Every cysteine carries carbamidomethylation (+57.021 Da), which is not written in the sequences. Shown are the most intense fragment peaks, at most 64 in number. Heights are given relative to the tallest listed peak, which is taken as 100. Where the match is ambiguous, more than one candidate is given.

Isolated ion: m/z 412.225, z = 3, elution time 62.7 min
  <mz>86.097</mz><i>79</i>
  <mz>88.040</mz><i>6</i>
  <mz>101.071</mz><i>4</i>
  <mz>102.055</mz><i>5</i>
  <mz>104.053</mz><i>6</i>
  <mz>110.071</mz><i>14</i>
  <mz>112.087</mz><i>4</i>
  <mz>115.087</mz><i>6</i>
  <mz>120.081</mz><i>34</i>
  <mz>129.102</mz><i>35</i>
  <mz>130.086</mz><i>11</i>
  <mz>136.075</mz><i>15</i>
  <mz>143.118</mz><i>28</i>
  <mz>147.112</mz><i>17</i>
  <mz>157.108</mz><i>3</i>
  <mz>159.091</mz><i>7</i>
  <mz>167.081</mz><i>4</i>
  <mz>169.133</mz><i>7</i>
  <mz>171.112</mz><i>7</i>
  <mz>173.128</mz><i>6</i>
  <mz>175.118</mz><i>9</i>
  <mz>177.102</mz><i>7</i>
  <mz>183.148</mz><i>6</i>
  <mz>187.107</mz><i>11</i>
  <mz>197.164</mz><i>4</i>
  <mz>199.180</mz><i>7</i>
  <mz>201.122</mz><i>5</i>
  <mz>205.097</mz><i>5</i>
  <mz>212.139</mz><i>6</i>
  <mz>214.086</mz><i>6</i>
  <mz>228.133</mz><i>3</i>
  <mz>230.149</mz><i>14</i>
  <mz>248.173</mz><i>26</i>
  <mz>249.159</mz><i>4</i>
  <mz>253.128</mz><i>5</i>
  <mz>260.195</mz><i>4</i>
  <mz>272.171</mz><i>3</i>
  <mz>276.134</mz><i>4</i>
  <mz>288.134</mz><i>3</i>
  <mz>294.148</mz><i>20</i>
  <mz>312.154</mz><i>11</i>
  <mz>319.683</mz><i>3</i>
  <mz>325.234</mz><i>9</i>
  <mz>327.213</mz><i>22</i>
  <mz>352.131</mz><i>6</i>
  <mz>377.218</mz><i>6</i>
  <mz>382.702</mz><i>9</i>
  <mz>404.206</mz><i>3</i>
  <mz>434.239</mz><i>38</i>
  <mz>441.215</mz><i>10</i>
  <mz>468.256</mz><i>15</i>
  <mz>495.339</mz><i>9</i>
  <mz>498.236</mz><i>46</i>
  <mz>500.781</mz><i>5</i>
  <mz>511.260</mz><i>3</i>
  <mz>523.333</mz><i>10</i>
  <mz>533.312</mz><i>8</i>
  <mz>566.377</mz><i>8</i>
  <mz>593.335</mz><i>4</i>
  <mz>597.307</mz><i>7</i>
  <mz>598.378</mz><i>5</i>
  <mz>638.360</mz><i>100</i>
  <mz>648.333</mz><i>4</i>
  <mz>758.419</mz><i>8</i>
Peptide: GLRPVDVGFM[+15.9949]K
Est. probability: 0.99
Calculated mass: 1233.6540 Da
Share of listed intensity explained: 71%
Cleavages seen: 8 of 10
Cleavage: one end was not made by the enzyme
Residues whose order the peaks leave open: G1-L2, P4-V5
Matched peaks: 147.112 [y1], 294.148 [y2], 441.215 [y3], 498.236 [y4], 597.307 [y5], 171.112 [b2], 327.213 [b3], 523.333 [b5], 638.360 [b6], 319.683 [b6++], 129.102 [y1-H2O], 130.086 [y1-NH3], 230.149 [y2-CH4SO], 276.134 [y2-H2O], 377.218 [y3-CH4SO], 434.239 [y4-CH4SO], 648.333 [y6-CH4SO], 143.118 [a2], 495.339 [a5], 177.102 [int GF-CO], 205.097 [int GF], 312.154 [int PVD], 352.131 [int GFM[+15.9949]], 468.256 [int RPVD], 86.097 [imm(L/I)], 88.040 [imm(D)], 104.053 [imm(M)], 112.087 [imm(R-NH3)], 120.081 [imm(F)]

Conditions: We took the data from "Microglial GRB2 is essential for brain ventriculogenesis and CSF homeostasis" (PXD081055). Sample organism: Mus musculus. Digested with trypsin. Fragmentation by HCD; spectra measured on Q Exactive Plus.